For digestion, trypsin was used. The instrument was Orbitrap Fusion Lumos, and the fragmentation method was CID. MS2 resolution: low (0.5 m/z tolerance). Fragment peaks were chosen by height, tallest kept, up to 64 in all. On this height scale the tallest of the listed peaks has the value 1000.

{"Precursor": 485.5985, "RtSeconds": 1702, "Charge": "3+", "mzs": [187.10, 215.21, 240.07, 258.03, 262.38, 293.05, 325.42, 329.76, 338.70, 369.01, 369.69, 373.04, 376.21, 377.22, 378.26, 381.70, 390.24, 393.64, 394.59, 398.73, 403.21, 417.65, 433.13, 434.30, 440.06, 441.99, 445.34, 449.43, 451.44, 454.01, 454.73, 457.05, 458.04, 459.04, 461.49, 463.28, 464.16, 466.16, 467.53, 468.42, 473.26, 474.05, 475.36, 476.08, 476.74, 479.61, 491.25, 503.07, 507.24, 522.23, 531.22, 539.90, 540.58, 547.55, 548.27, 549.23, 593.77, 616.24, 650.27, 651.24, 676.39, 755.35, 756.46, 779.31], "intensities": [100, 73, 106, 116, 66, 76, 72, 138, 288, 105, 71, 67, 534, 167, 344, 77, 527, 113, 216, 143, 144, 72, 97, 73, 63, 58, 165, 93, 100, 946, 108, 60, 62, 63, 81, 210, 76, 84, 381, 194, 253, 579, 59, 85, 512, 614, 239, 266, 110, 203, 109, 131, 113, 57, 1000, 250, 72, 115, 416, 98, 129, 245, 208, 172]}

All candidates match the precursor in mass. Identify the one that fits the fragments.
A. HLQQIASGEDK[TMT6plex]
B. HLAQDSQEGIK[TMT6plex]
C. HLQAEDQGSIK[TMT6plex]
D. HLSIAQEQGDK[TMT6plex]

D, namely HLSIAQEQGDK[TMT6plex].

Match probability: 99%
Fragment matches:
338.70 y4++
376.21 y1
377.22 y1 13C
390.24 b7++
403.21 y5++
445.34 b8-H2O++
454.01 b8++
467.53 y6++
473.26 y2-H2O
479.61 precursor-H2O+++
491.25 y2
522.23 b5
531.22 y3-NH3 or b10-H2O++
548.27 y3
549.23 y3 13C
593.77 y9-H2O++
650.27 b6
651.24 b6 13C
676.39 y4
779.31 b7